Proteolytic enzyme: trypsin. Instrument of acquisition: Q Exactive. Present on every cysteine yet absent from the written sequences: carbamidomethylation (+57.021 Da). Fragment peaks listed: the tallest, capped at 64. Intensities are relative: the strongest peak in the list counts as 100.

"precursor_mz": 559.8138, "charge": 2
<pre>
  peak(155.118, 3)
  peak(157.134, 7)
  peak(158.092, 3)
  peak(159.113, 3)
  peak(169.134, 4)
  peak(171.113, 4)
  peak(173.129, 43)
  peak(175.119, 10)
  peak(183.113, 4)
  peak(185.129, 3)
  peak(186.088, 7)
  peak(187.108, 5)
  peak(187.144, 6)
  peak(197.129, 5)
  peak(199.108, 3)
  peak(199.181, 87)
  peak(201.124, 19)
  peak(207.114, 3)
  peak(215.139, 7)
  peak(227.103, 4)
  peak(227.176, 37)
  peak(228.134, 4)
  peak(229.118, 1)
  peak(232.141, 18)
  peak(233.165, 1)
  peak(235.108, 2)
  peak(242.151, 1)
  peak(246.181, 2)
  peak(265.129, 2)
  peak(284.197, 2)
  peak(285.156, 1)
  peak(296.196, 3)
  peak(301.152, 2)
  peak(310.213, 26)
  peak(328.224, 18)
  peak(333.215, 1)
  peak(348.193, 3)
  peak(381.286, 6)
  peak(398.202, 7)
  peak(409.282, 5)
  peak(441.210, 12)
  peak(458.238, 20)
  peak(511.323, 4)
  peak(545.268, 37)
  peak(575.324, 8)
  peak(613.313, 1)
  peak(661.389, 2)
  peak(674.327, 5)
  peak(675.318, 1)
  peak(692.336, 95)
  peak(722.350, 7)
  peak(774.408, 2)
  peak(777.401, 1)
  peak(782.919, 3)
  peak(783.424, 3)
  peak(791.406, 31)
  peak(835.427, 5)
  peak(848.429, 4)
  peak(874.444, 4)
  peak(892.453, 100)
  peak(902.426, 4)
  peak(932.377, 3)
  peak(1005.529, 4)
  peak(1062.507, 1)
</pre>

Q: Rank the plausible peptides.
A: LITVFSPEGR
P(correct): 99%
Also possible: none in contention

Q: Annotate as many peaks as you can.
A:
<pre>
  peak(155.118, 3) ?
  peak(157.134, 7) ?
  peak(158.092, 3) y1-NH3
  peak(159.113, 3) ?
  peak(169.134, 4) ?
  peak(171.113, 4) ?
  peak(173.129, 43) internal TV-CO
  peak(175.119, 10) y1
  peak(183.113, 4) internal TV-H2O
  peak(185.129, 3) ?
  peak(186.088, 7) ?
  peak(187.108, 5) ?
  peak(187.144, 6) internal IT-CO
  peak(197.129, 5) internal IT-H2O
  peak(199.108, 3) internal PE-CO
  peak(199.181, 87) a2
  peak(201.124, 19) internal TV
  peak(207.114, 3) internal FS-CO
  peak(215.139, 7) internal IT
  peak(227.103, 4) internal PE
  peak(227.176, 37) b2
  peak(228.134, 4) ?
  peak(229.118, 1) ?
  peak(232.141, 18) y2
  peak(233.165, 1) ?
  peak(235.108, 2) internal FS
  peak(242.151, 1) ?
  peak(246.181, 2) ?
  peak(265.129, 2) ?
  peak(284.197, 2) ?
  peak(285.156, 1) ?
  peak(296.196, 3) ?
  peak(301.152, 2) ?
  peak(310.213, 26) b3-H2O
  peak(328.224, 18) b3
  peak(333.215, 1) ?
  peak(348.193, 3) internal TVF
  peak(381.286, 6) ?
  peak(398.202, 7) ?
  peak(409.282, 5) b4-H2O
  peak(441.210, 12) y4-NH3
  peak(458.238, 20) y4
  peak(511.323, 4) ?
  peak(545.268, 37) y5
  peak(575.324, 8) ?
  peak(613.313, 1) ?
  peak(661.389, 2) b6
  peak(674.327, 5) y6-H2O
  peak(675.318, 1) ?
  peak(692.336, 95) y6
  peak(722.350, 7) ?
  peak(774.408, 2) ?
  peak(777.401, 1) ?
  peak(782.919, 3) ?
  peak(783.424, 3) ?
  peak(791.406, 31) y7
  peak(835.427, 5) ?
  peak(848.429, 4) ?
  peak(874.444, 4) y8-H2O
  peak(892.453, 100) y8
  peak(902.426, 4) ?
  peak(932.377, 3) ?
  peak(1005.529, 4) y9
  peak(1062.507, 1) ?
</pre>

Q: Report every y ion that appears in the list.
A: y1, y2, y4, y5, y6, y7, y8 and y9.

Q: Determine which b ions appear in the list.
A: b2, b3 and b6.

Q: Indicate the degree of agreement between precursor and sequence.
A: The theoretical m/z is 559.8139, which gives an error of -0.1 ppm.